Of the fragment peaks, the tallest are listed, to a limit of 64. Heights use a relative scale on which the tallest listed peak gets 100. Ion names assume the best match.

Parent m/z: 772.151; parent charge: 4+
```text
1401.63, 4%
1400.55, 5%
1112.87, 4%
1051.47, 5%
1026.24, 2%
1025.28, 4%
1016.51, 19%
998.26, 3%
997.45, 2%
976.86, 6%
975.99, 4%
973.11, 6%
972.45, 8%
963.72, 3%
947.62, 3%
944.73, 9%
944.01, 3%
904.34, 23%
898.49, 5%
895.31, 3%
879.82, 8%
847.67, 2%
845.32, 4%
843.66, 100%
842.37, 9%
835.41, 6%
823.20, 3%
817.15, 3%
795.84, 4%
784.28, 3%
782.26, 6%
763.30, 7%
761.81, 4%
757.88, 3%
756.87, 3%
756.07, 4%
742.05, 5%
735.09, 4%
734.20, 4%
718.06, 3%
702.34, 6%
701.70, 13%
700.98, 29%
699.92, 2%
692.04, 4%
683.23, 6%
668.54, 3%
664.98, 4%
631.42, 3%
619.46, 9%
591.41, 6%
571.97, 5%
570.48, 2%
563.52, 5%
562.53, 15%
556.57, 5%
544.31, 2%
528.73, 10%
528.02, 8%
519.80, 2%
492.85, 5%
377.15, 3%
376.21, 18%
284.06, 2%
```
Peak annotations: 376.21 = y1, 377.15 = y1 isotope, 528.73 = b8^2+, 544.31 = y2-H2O, 562.53 = y2, 563.52 = y2 isotope, 619.46 = y3, 664.98 = b11^2+, 700.98 = y11^2+, 701.70 = y16^3+, 843.66 = b12^2+, 944.01 = y13^2+, 972.45 = y14^2+, 975.99 = b15^2+, 1016.51 = y15^2+, 1051.47 = y16^2+
Peptide: (tmt)-EPASSPWASGEK(tmt)PPAGSEQDGWK(tmt) (almost certain)
Mods: a TMT 6/10/11-plex tag on the N-terminus, a TMT 6/10/11-plex tag on K12 and a TMT 6/10/11-plex tag on K23
Molecular formula: C129[13C]12H212N31[15N]3O43
Matched intensity: 52%
Backbone bonds with an ion: 10 of 22
Source protein: Death-inducer obliterator 1 (DIDO1, Q9BTC0)
Observed mass: 3084.575 Da

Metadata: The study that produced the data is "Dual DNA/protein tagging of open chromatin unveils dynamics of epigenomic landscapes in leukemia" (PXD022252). Organism: Homo sapiens. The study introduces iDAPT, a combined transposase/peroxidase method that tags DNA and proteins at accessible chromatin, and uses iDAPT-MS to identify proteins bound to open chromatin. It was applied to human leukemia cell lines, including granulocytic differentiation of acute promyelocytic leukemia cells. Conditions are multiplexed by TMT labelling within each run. Recorded for this sample: material: nuclear lysate; extract: streptavidin enrichment of biotin-tagged chromatin proteins. Proteins were digested with trypsin. The mass spectrometer used was LTQ Orbitrap, with CID as the fragmentation method. Fragment m/z values are accurate only to about 0.5.